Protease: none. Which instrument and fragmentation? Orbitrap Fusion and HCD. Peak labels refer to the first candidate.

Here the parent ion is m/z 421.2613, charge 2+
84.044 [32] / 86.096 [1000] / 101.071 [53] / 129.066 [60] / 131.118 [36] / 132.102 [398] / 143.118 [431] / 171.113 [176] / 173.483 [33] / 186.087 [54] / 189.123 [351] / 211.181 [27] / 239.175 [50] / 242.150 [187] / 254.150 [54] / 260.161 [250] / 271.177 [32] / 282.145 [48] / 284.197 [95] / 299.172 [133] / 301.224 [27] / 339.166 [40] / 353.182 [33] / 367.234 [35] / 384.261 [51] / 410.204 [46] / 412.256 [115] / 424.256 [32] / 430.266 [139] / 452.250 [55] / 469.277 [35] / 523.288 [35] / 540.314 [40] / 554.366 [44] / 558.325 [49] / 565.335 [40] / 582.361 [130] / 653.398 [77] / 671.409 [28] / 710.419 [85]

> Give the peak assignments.
imm Q-NH3	84.044
imm L/I	86.096
imm Q	101.071
int. AG	129.066
y1	132.102
a2	143.118
b2	171.113
int. QG	186.087
y2	189.123
y3-H2O	242.150
y3	260.161
b3	284.197
int. LQG	299.172
a4	384.261
b4	412.256
y5	430.266
b5-NH3	452.250
b5	469.277
a6	554.366
y6	558.325
b6-NH3	565.335
b6	582.361
b7	653.398
y7	671.409
b8	710.419

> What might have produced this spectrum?
GLLQGIAGL [99%]

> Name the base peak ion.
At m/z 86.096 the ion is imm L/I, which denotes the immonium ion of leucine or isoleucine.

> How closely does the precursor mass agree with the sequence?
The calculated m/z comes out at 421.2607, for an error of +1.4 ppm.